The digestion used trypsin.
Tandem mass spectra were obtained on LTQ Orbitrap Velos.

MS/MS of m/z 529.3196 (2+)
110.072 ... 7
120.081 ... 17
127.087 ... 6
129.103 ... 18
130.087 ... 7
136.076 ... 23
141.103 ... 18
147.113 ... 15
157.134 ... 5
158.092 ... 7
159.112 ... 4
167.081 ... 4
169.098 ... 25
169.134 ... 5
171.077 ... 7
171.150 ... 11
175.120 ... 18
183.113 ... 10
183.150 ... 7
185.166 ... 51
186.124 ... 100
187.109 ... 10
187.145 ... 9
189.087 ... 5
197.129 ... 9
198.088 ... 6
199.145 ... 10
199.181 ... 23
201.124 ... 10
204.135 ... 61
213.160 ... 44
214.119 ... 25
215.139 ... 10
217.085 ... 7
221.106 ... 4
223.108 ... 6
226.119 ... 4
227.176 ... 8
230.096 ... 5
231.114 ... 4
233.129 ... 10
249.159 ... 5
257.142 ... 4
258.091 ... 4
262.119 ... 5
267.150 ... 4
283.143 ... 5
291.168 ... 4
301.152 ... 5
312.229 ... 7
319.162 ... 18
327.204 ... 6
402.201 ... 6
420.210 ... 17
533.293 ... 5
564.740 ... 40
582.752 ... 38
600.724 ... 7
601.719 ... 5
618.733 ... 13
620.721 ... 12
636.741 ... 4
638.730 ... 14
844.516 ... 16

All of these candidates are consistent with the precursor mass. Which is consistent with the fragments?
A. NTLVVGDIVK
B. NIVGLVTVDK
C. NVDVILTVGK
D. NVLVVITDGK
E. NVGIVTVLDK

Answer: D
Number of matched b and y ions: 1 for A, 2 for B, 4 for C, 9 for D and 3 for E.

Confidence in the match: firm
Ions assigned:
186.12,a2+
204.14,y2+
214.12,b2+
129.10,y1-H2O+
319.16,y3+
420.21,y4+
844.52,y8+
147.11,y1+
187.11,y2-NH3+
312.23,int. VLV
130.09,y1-NH3+
402.20,y4-H2O+
327.20,b3+
301.15,y3-H2O+
533.29,y5+
267.15,y5++